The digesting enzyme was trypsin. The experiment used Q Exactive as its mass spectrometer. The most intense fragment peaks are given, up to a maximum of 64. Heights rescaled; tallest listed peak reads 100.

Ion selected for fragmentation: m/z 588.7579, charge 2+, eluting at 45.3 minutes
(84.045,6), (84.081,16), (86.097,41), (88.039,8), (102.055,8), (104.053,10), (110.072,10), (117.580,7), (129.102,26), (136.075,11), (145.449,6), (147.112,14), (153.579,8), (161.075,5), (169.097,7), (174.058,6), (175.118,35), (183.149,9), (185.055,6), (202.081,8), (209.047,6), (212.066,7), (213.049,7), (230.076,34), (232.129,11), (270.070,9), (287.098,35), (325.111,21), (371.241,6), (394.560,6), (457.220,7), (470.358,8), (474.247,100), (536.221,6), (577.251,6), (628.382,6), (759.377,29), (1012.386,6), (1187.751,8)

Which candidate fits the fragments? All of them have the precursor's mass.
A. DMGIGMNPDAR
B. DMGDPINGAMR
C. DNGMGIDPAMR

C - DNGMGIDPAMR.

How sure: secure, 99%
Peaks accounted for:
86.097: imm(L/I)
88.039: a1
104.053: imm(M)
169.097: PA internal
175.118: y1
202.081: a2
212.066: b2-18
213.049: b2-17
230.076: b2
270.070: b3-17
287.098: b3
457.220: y4-17
474.247: y4
759.377: y7